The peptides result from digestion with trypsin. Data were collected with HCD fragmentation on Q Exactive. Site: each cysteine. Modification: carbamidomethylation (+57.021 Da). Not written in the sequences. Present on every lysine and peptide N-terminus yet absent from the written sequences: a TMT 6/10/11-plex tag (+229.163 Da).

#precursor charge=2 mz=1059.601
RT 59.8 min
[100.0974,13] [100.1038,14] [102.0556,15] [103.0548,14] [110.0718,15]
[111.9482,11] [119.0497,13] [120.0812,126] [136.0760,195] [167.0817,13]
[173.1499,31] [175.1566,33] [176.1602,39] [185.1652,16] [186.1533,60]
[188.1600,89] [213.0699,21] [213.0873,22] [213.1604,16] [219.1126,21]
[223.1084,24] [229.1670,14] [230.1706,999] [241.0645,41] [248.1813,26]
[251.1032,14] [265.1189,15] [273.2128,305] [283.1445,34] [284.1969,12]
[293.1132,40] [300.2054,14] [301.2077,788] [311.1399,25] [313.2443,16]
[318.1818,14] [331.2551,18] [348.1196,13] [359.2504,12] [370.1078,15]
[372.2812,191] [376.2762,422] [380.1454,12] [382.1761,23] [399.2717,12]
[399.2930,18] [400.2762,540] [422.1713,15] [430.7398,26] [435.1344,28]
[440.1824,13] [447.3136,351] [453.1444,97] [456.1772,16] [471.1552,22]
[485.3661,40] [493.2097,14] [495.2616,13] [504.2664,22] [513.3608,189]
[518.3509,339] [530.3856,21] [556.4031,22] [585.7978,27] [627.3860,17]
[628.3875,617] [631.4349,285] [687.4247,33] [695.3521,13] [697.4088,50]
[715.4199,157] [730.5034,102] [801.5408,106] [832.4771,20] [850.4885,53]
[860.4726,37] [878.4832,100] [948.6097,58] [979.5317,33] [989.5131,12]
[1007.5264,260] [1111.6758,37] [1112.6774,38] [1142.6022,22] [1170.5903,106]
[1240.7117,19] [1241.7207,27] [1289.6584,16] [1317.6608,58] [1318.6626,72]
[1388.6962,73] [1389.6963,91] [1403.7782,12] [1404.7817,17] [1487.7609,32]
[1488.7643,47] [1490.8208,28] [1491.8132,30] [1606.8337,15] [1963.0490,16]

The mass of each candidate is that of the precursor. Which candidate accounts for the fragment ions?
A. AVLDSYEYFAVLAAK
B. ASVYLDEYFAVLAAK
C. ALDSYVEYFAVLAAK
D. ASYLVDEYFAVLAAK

Best fit: A

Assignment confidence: high, 99%
What each peak is: y1+ (376.2762); y2+ (447.3136); y3+ (518.3509); y4+ (631.4349); y5+ (730.5034); y6+ (801.5408); y7+ (948.6097); y8+ (1111.6758); y9+ (1240.7117); y10+ (1403.7782); y11+ (1490.8208); b1+ (301.2077); b2+ (400.2762); b3+ (513.3608); b4+ (628.3875); b5+ (715.4199); b6+ (878.4832); b7+ (1007.5264); b8+ (1170.5903); b9+ (1317.6608); b10+ (1388.6962); b11+ (1487.7609); y1-NH3+ (359.2504); b5-H2O+ (697.4088); b6-H2O+ (860.4726); b7-H2O+ (989.5131); a1+ (273.2128); a2+ (372.2812); a3+ (485.3661); a5+ (687.4247); a6+ (850.4885); a7+ (979.5317); a8+ (1142.6022); a9+ (1289.6584); internal VL-CO (185.1652); internal VL (213.1604); internal FA (219.1126); internal SY-CO (223.1084); internal SY (251.1032); internal YE-CO (265.1189); internal YF-CO (283.1445); internal AVL (284.1969); internal YE (293.1132); internal YF (311.1399); internal FAV (318.1818); internal SYE (380.1454); internal YFA (382.1761); internal EYF-H2O (422.1713); internal EYF (440.1824); internal YEY (456.1772); Imm-E (102.0556); Imm-F (120.0812); Imm-Y (136.0760); tag ion (230.1706); y8+ isotope (1112.6774); y9+ isotope (1241.7207); b9+ isotope (1318.6626); b10+ isotope (1389.6963); y10+ isotope (1404.7817); b11+ isotope (1488.7643); y11+ isotope (1491.8132)